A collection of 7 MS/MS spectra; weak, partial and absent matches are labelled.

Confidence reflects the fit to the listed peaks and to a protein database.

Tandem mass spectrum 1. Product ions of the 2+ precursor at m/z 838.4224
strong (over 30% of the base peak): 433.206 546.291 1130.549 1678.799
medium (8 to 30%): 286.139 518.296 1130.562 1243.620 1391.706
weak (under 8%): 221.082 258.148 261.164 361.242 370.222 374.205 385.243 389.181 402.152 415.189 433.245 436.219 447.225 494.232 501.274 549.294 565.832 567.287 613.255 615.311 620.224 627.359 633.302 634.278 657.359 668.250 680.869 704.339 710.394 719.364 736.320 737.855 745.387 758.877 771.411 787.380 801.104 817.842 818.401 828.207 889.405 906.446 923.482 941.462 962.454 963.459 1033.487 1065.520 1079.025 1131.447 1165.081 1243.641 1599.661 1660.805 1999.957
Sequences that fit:
1. DAVFIPAGWDNEK[hydroxyisobutyryl]K (45%)
2. DAVFIPAGWDNEKK[hydroxyisobutyryl] (45%)
Localization is not certain.
Fragment ions (top candidate): 258.148 = a3; 286.139 = b3; 361.242 = y2; 433.206 = b4; 518.296 = a5; 546.291 = b5; 719.364 = y5; 745.387 = y12++; 771.411 = b8; 962.454 = y7; 1033.487 = y8; 1130.549 = y9; 1243.641 = y10

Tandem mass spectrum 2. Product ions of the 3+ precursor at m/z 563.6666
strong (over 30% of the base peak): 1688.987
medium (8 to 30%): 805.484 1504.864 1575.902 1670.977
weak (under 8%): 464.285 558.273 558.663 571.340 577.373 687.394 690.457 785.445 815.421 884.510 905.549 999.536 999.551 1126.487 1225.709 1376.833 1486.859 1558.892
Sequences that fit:
1. LAEKEK[hydroxyisobutyryl]VDLLFLGK (70%)
2. LAEK[hydroxyisobutyryl]EKVDLLFLGK (15%)
Localization is not certain.
Fragment ions (top candidate): 464.285 = y4; 577.373 = y5; 690.457 = y6; 785.445 = b6; 805.484 = y7; 884.510 = b7; 999.536 = b8; 1225.709 = b10; 1486.859 = y12-H2O; 1504.864 = y12; 1575.902 = y13; 1688.987 = prec

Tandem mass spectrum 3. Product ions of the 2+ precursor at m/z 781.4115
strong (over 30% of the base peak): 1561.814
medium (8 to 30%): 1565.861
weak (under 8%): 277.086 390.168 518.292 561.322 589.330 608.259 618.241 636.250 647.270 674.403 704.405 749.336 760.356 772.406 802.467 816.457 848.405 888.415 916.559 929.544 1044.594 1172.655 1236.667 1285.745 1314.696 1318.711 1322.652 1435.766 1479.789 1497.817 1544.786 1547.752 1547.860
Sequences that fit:
1. M[Oxidation]EIQEIQLK[hydroxyisobutyryl]EAK (50%)
2. M[Oxidation]ELQEIQLK[hydroxyisobutyryl]EAK (35%)
3. other (15%)
These differ only by I and L, which have the same mass.
Fragment ions (top candidate): 277.086 = b2; 390.168 = b3; 561.322 = y4; 647.270 = b5; 674.403 = y5; 760.356 = b6; 772.406 = prec-H2O++; 802.467 = y6; 888.415 = b7; 1044.594 = y8; 1172.655 = y9; 1285.745 = y10; 1561.814 = prec

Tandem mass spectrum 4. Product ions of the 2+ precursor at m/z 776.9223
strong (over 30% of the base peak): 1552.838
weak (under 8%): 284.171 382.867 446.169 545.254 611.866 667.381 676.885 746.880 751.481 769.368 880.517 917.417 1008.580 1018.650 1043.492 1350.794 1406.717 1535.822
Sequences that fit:
1. SDQK[hydroxyisobutyryl]QEQLLLHK (40%)
2. other (60%)
Fragment ions: 284.171 = y2; 545.254 = b4; 611.866 = y9++; 667.381 = y10-NH3++; 751.481 = y6; 880.517 = y7; 1008.580 = y8; 1043.492 = b8; 1350.794 = y10; 1406.717 = b11

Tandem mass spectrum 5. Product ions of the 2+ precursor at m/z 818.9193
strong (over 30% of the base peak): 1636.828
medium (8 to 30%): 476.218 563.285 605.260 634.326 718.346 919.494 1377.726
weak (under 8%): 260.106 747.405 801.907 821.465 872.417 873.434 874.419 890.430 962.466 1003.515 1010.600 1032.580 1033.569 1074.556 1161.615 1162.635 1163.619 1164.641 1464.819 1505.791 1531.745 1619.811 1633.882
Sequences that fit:
1. M[Oxidation]QK[Lactyl]EITALAPSTMK (40%)
2. other (60%)
Fragment ions: 476.218 = b3; 563.285 = y5; 605.260 = b4; 634.326 = y6; 718.346 = b5; 747.405 = y7; 872.417 = b7-H2O; 890.430 = b7; 919.494 = y9; 1003.515 = b8; 1032.580 = y10; 1074.556 = b9; 1161.615 = y11; 1636.828 = prec

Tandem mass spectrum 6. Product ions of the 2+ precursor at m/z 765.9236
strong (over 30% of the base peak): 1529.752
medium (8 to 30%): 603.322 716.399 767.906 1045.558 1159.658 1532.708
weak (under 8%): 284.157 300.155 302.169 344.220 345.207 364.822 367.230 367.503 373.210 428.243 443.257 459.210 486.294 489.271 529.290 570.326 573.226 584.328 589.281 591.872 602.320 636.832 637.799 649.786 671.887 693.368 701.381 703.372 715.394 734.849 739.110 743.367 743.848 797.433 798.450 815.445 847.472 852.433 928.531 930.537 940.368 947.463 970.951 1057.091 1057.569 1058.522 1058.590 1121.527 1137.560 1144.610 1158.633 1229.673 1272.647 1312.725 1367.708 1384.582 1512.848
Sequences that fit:
1. TSIAIDTIINQK[Carboxymethyl]R (70%)
2. other (30%)
Fragment ions: 284.157 = b3-H2O; 300.155 = internal AID; 302.169 = b3; 373.210 = b4; 486.294 = b5; 489.271 = y3; 603.322 = y4; 671.887 = y11++; 715.394 = y12++; 716.399 = y5; 797.433 = b8-H2O; 815.445 = b8; 928.531 = b9; 930.537 = y7; 1045.558 = y8; 1158.633 = y9; 1229.673 = y10

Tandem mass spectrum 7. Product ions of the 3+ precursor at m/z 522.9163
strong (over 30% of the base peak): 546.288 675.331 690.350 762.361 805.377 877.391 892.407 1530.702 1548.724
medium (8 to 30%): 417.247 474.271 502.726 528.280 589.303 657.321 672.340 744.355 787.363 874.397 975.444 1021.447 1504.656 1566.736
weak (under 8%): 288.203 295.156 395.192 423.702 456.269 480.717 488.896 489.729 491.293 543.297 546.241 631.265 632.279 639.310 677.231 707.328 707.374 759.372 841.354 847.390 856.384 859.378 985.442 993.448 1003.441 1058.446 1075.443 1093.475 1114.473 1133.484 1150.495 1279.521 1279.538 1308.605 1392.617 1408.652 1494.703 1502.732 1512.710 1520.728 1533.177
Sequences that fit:
1. KMK[hydroxyisobutyryl]DTDSEEEIR (80%)
2. K[hydroxyisobutyryl]MKDTDSEEEIR (5%)
Localization is not certain.
Fragment ions (top candidate): 288.203 = y2; 295.156 = b4++; 417.247 = y3; 456.269 = b3-H2O; 474.271 = b3; 480.717 = y8-H2O++; 489.729 = y8++; 528.280 = y4-H2O; 546.241 = internal K[hydroxyisobutyryl]DTD; 546.288 = y4; 589.303 = b4; 631.265 = b10-H2O++; 657.321 = y5-H2O; 672.340 = b5-H2O; 675.331 = y5; 690.350 = b5; 744.355 = y6-H2O; 762.361 = y6; 787.363 = b6-H2O; 805.377 = b6; 859.378 = y7-H2O; 874.397 = b7-H2O; 877.391 = y7; 892.407 = b7; 1003.441 = b8-H2O; 1021.447 = b8; 1075.443 = y9-H2O; 1093.475 = y9; 1150.495 = b9; 1279.538 = b10; 1392.617 = b11; 1566.736 = prec

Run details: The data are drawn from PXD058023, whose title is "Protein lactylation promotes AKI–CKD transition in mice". Sample organism: Mus musculus. Protein cleavage by trypsin. What were the spectra measured on? timsTOF Pro. Peaks come from MaxQuant's processed lists, in which most multiply charged fragments are given as 1+.